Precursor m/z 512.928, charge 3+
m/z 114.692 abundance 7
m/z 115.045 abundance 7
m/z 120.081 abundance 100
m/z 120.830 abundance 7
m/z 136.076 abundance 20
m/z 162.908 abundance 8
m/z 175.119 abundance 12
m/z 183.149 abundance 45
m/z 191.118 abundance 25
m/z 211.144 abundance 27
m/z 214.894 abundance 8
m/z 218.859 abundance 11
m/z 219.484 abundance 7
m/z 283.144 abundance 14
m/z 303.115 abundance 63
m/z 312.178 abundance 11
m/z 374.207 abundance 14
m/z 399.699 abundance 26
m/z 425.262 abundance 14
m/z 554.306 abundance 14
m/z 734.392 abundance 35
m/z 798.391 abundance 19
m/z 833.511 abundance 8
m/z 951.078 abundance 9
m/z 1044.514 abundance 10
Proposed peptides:
1. FAPLYFPM[+15.9949]ELHR (90%)
Molecular formula: C74H105N17O17S
Monoisotopic mass: 1535.7595 Da
Explained intensity: 69%
Cleavages seen: 5 of 11
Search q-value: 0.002
From protein: Heme oxygenase 2 (HMOX2, P30519)
Protein's organism: Homo sapiens
Observed mass: 1535.762 Da
Cleavage: one end was not made by the enzyme
Order taken from the database: F1-F6, P7-M8
Explained peaks:
mz,ion
120.081,imm. F
136.076,imm. Y
175.119,y1
183.149,internal PL-28
191.118,a2
211.144,internal PL
312.178,y2
374.207,internal PLY
399.699,y6(2+)
425.262,y3
554.306,y4
734.392,y6-64
798.391,y6

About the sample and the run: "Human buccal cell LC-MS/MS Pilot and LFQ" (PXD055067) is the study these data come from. The sample under study is from Homo sapiens. TRIzol protein extraction from buccal cells, buffer exchange to ammonium bicarbonate, ethyl acetate detergent removal, Lys-C/trypsin digestion; nanoLC C18 EasySpray 2 h gradient, Q Exactive HF-X top20 DDA, label-free quantification. Protease used: trypsin. Spectra were recorded on Q Exactive HF-X using HCD fragmentation.